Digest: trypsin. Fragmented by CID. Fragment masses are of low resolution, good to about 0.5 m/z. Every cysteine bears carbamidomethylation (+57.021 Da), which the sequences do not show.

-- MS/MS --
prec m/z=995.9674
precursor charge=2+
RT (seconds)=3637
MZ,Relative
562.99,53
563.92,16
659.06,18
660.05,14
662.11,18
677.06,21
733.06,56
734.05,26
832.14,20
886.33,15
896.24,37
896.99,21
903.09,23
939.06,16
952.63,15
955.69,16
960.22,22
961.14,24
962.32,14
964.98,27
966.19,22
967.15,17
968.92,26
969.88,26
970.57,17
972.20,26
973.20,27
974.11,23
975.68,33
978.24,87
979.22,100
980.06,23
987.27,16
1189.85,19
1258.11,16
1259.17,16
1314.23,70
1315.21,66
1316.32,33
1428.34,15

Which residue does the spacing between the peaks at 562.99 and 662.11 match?
It works out to 99.12, which fits valine (V) (residue mass 99.07).

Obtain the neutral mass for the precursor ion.
A neutral mass of 1989.920 Da follows from (m/z − 1.00728) × 2.

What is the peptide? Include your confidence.
AQFGSWPENAAVAVSEDGR
Estimated confidence: almost certain

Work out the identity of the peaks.
562.99 y5; 563.92 y5 isotope; 659.06 b6-H2O; 662.11 y6; 677.06 b6; 733.06 y7; 734.05 y7 isotope; 832.14 y8; 896.24 y17++; 903.09 b8 or y9; 960.22 y18++; 1314.23 y13; 1315.21 y13 isotope; 1428.34 b14